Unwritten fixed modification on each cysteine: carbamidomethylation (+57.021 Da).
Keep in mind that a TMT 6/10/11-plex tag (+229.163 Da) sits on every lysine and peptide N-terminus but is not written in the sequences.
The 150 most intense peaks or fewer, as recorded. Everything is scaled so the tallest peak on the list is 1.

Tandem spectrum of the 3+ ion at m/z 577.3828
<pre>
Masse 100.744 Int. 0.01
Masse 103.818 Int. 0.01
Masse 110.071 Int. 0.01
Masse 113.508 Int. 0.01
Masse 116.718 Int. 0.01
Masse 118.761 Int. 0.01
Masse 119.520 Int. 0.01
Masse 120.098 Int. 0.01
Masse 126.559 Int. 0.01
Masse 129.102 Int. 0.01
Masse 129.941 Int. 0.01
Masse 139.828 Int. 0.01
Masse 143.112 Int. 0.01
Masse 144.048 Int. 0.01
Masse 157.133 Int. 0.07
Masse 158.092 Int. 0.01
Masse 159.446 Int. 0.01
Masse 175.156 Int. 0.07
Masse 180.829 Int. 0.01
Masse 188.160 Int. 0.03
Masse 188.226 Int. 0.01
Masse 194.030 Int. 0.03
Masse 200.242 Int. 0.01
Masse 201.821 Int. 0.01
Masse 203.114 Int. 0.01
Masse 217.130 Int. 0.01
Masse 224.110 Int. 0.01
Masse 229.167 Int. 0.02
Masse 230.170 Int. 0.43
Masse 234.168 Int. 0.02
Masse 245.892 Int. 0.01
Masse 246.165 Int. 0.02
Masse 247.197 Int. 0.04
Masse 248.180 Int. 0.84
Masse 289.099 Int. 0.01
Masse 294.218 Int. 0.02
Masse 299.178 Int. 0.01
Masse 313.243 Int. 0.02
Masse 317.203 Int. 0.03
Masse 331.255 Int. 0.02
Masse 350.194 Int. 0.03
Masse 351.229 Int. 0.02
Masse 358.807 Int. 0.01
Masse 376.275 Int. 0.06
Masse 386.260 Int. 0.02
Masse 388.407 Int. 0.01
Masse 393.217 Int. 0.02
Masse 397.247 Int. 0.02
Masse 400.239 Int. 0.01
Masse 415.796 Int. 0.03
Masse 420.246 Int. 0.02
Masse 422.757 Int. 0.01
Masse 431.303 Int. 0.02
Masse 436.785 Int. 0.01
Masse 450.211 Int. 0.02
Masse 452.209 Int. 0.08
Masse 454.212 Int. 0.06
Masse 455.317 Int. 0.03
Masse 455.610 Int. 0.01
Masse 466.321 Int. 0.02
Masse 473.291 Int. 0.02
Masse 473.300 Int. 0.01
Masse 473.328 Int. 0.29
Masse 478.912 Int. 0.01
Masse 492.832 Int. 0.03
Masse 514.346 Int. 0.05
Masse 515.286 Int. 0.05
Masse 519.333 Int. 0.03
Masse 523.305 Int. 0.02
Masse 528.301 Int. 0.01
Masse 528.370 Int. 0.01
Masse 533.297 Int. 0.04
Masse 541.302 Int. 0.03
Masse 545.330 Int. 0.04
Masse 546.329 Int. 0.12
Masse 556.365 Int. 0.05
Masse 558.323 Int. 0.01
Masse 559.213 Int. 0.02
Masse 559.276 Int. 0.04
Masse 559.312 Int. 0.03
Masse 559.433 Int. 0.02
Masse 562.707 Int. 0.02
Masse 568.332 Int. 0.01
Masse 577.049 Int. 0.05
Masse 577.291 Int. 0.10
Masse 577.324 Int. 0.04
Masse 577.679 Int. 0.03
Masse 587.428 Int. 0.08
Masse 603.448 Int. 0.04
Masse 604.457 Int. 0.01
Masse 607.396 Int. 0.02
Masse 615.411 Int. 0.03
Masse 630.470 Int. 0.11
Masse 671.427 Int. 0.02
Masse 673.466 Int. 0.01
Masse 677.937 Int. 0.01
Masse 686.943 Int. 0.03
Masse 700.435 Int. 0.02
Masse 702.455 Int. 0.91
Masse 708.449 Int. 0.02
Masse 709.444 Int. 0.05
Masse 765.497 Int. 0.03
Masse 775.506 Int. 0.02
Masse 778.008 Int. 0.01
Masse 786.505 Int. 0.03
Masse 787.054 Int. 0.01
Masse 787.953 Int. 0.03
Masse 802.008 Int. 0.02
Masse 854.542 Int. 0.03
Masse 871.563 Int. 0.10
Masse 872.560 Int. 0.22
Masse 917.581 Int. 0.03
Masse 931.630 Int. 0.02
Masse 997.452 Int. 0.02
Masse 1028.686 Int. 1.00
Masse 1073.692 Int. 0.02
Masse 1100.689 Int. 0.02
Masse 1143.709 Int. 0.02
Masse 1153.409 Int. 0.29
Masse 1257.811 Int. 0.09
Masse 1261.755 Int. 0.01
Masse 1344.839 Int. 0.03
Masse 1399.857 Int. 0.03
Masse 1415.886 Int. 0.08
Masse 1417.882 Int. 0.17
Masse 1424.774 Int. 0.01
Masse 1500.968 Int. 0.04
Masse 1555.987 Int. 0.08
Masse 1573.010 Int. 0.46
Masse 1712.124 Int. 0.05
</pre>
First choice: KDPTKPK
How sure: 0.99
PTMs: only the fixed ones; Calculated mass: 1729.1273 Da; Matched intensity: 39%; Backbone bonds with an ion: 6 of 6; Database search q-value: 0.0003; Source protein: Collagen alpha-1(XIV) chain (Col14a1, Q80X19); Residues: 124-130; Species: Mus musculus; Order not fixed by the main ion series: none
Marked peaks: 1028.686 y5, 702.455 b2, 230.170 tag ion, 473.328 y2, 1257.811 b5, 587.428 b1, 376.275 y1, 556.365 int(PTK), 455.317 y2-H2O, 415.796 y3^2, 559.433 a1, 294.218 b1^2, 1143.709 y6, 466.321 y4^2, 931.630 y4, 677.937 b6^2

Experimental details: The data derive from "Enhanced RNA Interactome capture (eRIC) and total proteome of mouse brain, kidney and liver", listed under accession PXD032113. Sample from Mus musculus. Conditions of this sample: strain: C57BL/6J; genotype: wild type. Proteins were digested with trypsin. The measurements were made on Orbitrap Fusion Lumos.